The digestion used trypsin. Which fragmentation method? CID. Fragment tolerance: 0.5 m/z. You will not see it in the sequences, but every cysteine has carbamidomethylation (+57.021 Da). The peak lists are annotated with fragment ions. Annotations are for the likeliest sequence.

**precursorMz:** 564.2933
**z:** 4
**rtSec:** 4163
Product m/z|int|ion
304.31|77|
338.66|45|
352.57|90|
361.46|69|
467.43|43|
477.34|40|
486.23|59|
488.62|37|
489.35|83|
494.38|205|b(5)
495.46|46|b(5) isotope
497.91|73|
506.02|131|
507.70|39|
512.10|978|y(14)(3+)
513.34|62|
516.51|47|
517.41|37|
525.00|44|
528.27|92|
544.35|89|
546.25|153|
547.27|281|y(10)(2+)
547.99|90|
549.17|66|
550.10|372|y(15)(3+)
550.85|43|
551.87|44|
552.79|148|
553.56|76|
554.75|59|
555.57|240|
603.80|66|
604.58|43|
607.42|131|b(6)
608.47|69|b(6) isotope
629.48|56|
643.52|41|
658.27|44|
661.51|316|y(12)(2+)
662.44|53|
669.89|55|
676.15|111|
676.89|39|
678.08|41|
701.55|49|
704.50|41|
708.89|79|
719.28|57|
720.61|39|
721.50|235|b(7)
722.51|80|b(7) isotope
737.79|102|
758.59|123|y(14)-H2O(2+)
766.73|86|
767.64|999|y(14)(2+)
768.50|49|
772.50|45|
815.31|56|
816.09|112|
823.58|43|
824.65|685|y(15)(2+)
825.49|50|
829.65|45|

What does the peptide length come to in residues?
Residue count: 21.

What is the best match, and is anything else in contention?
SK(+8)GNVINPDDIVQSHGADTLR(+10)
Probability correct: 0.99

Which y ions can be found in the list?
y10, y12, y14 and y15.

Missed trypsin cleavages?
No site was missed.

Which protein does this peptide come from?
Leucine--tRNA ligase (leuS, A6QHU1), residues 581 to 601.